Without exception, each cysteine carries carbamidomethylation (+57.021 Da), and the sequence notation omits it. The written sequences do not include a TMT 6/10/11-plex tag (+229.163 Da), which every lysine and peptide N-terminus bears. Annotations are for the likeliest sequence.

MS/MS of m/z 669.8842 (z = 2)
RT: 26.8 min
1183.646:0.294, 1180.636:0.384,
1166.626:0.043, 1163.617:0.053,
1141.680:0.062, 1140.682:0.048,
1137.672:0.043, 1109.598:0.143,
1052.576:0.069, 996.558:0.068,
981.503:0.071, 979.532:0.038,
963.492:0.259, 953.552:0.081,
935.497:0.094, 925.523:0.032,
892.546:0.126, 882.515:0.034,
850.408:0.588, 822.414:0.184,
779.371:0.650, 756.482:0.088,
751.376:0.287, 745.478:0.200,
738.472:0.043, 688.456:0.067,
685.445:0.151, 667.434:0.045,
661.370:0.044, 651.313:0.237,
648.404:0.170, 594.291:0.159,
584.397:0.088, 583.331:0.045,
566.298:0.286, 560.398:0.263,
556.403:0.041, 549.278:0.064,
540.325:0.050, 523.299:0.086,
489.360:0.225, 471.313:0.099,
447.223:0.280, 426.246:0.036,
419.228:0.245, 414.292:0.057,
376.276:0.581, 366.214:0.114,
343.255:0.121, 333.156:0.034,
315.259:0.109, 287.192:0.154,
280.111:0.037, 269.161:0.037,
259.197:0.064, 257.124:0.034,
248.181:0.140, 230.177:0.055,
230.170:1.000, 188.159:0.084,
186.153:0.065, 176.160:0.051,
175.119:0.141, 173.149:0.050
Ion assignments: {"y1": 376.276, "y2": 489.360, "y3": 560.398, "y4": 688.456, "y5": 745.478, "y6": 892.546, "y7": 1052.576, "b1": 287.192, "b2": 447.223, "b3": 594.291, "b4": 651.313, "b5": 779.371, "b6": 850.408, "b7": 963.492, "a1": 259.197, "a2": 419.228, "a3": 566.298, "a5": 751.376, "a6": 822.414, "a7": 935.497, "precursor-NH3++": 661.370, "int. GQA": 257.124, "int. FGQ": 333.156, "tag ion": 230.170}
Candidate sequences:
- GCFGQAIK, probability 99%
PTMs: only the fixed ones
Formula: C54[13C]8H101N13[15N]2O15S
Intensity explained: 64%
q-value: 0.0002
Source protein: LIM domain kinase 1 (Limk1, P53669)
Position in protein: 348-355

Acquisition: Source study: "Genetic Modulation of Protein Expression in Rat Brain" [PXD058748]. Sample from Rattus norvegicus. Sample details: material: whole brain. The sample was digested using trypsin. Fragmentation: HCD; instrument: Orbitrap Fusion.